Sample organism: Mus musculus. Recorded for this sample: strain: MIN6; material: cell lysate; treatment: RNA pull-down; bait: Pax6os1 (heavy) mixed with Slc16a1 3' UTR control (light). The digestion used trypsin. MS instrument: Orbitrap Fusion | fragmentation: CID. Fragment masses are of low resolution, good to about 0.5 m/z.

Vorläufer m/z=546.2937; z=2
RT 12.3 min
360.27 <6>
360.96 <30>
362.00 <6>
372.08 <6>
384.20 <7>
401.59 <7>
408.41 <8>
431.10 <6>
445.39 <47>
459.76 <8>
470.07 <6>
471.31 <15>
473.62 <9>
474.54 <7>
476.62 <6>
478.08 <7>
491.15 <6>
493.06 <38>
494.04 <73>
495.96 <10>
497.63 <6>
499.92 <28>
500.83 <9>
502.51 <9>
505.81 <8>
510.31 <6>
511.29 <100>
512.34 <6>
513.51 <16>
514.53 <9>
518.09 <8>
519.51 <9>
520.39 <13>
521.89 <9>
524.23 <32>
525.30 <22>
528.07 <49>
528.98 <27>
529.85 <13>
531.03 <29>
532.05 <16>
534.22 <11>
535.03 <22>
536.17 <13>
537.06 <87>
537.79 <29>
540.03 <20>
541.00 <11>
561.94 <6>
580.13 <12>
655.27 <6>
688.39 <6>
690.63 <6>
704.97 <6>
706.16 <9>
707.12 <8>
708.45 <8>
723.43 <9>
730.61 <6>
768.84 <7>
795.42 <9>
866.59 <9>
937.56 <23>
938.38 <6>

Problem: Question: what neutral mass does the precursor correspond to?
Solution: Result 1090.573 Da; calc: (m/z − 1.00728) × 2.

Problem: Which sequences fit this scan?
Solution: SDR[+10.0083]PELTGAK[+8.0142], probability 99%

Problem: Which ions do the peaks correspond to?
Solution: 384.20 (y4); 445.39 (y8(2+)); 537.06 (p-H2O(2+)); 708.45 (b6); 723.43 (y7); 866.59 (b8); 937.56 (b9); 938.38 (b9 iso1)

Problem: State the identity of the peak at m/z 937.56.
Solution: For m/z 937.56, the assignment is b9: the first 9 residues (SDRPELTGA), charge 1+.

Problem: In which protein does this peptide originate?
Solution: Electron transfer flavoprotein subunit alpha, mitochondrial (Etfa, Q99LC5), residues 207 to 216.